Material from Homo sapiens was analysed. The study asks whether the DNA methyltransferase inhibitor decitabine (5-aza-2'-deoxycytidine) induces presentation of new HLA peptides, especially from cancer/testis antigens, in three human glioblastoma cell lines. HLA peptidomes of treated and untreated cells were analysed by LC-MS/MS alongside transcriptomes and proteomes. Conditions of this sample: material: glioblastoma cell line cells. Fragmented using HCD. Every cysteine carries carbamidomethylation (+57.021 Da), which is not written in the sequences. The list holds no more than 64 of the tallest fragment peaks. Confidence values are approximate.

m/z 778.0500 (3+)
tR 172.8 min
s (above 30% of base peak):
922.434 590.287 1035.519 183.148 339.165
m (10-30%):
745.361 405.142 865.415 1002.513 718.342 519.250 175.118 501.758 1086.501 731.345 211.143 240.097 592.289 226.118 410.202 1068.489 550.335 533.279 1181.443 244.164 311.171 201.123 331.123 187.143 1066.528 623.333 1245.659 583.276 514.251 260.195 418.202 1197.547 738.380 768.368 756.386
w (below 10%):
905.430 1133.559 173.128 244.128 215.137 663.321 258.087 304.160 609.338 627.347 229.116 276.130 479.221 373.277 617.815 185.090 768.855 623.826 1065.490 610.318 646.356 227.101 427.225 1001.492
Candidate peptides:
1. QQVASLETNDPILGFQATNER via the M+1 peak (low, 60%)
2. QQVASLETN(+0.98)DPILGFQATNER (very low, 30%)
Deamidation and a 13C precursor both add about 1 Da.
Source protein: NudC domain-containing protein 1 (NUDCD1, Q96RS6) | Protein's organism: Homo sapiens
Assignments (first sequence): 175.118 (y1), 304.160 (y2), 418.202 (y3), 519.250 (y4), 590.287 (y5), 718.342 (y6), 865.415 (y7), 922.434 (y8), 1035.519 (y9), 1245.659 (y11), 623.333 (y11++), 427.225 (b4), 627.347 (b6), 756.386 (b7), 1086.501 (b10), 240.097 (b2-NH3), 339.165 (b3-NH3), 410.202 (b4-NH3), 609.338 (b6-H2O), 610.318 (b6-NH3), 738.380 (b7-H2O), 1068.489 (b10-H2O), 173.128 (SL-CO internal), 183.148 (PI-CO internal), 201.123 (SL internal), 211.143 (PI internal), 331.123 (TND internal)